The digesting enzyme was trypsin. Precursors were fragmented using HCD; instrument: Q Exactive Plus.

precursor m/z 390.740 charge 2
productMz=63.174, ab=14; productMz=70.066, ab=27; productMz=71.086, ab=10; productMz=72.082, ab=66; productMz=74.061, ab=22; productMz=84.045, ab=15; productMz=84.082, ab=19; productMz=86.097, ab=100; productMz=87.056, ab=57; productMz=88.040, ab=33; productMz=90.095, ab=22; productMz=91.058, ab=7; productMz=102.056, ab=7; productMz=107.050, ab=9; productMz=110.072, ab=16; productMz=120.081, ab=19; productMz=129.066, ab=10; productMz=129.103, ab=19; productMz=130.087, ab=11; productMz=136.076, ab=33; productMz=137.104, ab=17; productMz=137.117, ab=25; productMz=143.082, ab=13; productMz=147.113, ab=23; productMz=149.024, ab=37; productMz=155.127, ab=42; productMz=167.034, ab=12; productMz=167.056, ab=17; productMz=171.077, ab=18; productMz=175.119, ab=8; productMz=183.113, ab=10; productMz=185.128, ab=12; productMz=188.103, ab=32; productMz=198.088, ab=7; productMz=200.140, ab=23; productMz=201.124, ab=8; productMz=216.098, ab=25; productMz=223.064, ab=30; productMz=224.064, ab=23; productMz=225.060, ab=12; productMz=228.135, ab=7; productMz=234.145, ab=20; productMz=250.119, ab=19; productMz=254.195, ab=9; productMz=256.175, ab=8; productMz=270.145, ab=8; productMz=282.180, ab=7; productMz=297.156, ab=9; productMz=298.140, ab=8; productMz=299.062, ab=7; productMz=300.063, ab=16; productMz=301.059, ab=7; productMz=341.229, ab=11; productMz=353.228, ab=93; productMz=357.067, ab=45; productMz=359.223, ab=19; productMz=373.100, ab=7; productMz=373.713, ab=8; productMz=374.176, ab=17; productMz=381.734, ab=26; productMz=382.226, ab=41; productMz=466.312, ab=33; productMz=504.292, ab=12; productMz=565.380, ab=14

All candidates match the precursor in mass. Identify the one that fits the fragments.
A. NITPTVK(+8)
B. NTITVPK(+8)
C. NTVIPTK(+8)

It's C: NTVIPTK(+8). Matched b and y ions by option: 3 for A, 3 for B and 6 for C.

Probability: 0.99
Annotated peaks:
y1	155.127
y2	256.175
y3	353.228
y4	466.312
y5	565.380
b2	216.098
y1-H2O	137.117
b2-H2O	198.088
b3-H2O	297.156
b3-NH3	298.140
a1	87.056
a2	188.103
p-H2O^2	381.734
p-NH3^2	382.226
int. TV-H2O	183.113
int. TV	201.124
imm. P	70.066
imm. V	72.082
imm. T	74.061
imm. L/I	86.097